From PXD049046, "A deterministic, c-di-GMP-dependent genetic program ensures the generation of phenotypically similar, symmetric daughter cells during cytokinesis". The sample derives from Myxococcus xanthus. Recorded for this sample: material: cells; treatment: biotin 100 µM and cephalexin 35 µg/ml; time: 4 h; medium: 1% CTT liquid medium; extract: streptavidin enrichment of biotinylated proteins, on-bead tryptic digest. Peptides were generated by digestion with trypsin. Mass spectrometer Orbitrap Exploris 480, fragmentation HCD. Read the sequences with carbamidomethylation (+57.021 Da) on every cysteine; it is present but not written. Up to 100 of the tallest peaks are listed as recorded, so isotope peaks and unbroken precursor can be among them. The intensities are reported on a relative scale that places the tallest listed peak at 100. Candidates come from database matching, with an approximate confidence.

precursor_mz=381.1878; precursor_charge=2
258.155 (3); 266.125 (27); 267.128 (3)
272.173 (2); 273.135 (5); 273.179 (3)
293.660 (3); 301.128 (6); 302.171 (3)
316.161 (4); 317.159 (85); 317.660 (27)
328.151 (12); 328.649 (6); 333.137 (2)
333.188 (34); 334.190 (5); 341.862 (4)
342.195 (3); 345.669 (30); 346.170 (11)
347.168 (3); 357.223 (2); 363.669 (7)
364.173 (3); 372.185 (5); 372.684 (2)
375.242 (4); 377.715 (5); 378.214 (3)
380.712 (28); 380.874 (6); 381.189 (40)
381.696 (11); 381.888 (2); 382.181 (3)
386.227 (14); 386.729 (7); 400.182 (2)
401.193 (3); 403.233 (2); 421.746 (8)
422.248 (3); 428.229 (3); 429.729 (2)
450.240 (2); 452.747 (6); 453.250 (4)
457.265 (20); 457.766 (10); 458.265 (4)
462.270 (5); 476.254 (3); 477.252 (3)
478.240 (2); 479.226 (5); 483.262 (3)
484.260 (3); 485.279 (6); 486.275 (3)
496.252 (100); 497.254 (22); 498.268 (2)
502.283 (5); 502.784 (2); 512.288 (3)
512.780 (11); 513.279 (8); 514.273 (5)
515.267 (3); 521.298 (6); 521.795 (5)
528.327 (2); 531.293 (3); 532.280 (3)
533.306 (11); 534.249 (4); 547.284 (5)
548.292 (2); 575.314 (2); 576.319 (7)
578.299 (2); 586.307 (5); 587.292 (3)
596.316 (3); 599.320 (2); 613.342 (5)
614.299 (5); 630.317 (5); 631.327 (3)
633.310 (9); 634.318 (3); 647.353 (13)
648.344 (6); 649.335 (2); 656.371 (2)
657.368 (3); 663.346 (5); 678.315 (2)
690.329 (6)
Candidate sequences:
* AGHYSAR | 0.90
Modified residues: none | Formula: C32H48N12O10 | Monoisotopic mass: 760.3616 Da | Error: -0.8 ppm | Observed mass: 760.361 Da | Stretches of unproven order: S5-R7
Peaks accounted for: y4 at 496.252; y5 2+ at 317.159; parent 2+ at 381.189; y3 at 333.188; y6 2+ at 345.669; b3 at 266.125; y5 2+ isotope at 317.660; y4 isotope at 497.254; y6 2+ isotope at 346.170; y5 at 633.310; y6 at 690.329; int(HY) at 301.128; parent-H2O 2+ at 372.185; int(HY-CO) at 273.135; y4-NH3 at 479.226; y3 isotope at 334.190; y3-NH3 at 316.161; y5 isotope at 634.318; b3 isotope at 267.128; y4-H2O at 478.240; parent-H2O 2+ isotope at 372.684